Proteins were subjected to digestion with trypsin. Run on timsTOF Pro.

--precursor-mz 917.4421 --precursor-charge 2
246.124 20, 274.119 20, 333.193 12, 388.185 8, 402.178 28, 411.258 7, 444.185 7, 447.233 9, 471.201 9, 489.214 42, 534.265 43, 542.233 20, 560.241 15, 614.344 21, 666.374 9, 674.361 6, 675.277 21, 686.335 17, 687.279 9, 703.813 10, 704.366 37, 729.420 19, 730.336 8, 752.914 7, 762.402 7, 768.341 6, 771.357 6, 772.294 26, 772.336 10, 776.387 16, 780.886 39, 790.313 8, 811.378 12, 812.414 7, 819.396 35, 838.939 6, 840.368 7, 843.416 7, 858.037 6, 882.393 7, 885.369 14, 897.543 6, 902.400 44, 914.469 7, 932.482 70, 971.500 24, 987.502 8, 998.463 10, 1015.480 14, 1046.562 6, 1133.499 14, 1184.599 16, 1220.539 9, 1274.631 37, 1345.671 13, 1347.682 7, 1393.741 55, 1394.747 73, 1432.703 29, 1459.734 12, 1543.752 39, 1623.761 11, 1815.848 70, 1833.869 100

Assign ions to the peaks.
mz,ion
333.193,y2 +WK
447.233,y3 +N
534.265,y4 +S
704.366,y6 +GL
819.396,y7 +D
932.482,y8 +L
1274.631,y11 +DNI
1345.671,y12 +A
1432.703,y13 +S
780.886,y14++ +Q
274.119,b2 +C(+57.02)I
402.178,b3 +Q
489.214,b4 +S
560.241,b5 +A
675.277,b6 +D
902.400,b8 +NI
1015.480,b9 +L
914.469,y8-H2O
1543.752,y14-NH3
471.201,b4-H2O
542.233,b5-H2O
772.294,b7-NH3
885.369,b8-NH3
998.463,b9-NH3
246.124,a2
1833.869,precursor

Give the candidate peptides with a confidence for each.
C(+57.02)IQSADNILDGLSNWK (99%)

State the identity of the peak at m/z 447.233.
m/z 447.233 = y3; the last 3 residues (NWK), charge 1+.

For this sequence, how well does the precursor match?
theoretical_mz=917.4436; error=-1.7 ppm.

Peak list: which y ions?
y2, y3, y4, y6, y7, y8, y11, y12, y13 and y14.

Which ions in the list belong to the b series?
b2, b3, b4, b5, b6, b8 and b9.